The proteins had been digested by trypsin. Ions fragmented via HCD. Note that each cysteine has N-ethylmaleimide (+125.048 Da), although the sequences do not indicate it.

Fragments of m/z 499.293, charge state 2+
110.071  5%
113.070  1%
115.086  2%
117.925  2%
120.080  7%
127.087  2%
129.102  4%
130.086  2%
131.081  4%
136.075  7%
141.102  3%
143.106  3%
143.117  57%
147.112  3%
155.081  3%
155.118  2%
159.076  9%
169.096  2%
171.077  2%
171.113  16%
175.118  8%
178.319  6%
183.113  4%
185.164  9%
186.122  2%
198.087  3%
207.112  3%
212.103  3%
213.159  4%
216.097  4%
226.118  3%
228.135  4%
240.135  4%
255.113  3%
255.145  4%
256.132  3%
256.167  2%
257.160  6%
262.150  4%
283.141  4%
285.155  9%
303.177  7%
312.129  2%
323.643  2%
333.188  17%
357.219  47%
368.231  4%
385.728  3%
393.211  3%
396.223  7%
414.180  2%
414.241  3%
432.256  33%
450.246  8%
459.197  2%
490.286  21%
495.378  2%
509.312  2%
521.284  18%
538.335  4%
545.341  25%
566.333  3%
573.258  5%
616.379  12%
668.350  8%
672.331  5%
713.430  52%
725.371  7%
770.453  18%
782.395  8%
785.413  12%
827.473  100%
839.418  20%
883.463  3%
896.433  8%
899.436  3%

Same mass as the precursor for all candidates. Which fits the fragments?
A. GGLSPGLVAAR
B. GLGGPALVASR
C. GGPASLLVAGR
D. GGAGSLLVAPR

Answer: B

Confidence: 0.99
Explained peaks: 827.473 y9; 143.117 a2; 713.430 y7; 357.219 y7(2+); 432.256 y4; 545.341 y5; 490.286 precursor-18(2+); 770.453 y8; 333.188 y3; 171.113 b2; 616.379 y6; 285.155 b4; 159.076 int(AS); 185.164 int(LV-28); 175.118 y1; 257.160 a4; 283.141 int(GGPA); 131.081 int(AS-28); 262.150 y2; 538.335 a7; 213.159 int(LV); 228.135 b3; 155.081 int(GP); 414.241 y9(2+); 141.102 int(PA-28); 226.118 int(GPA); 566.333 b7; 385.728 y8(2+); 212.103 int(GGP); 169.096 int(PA); 127.087 int(GP-28)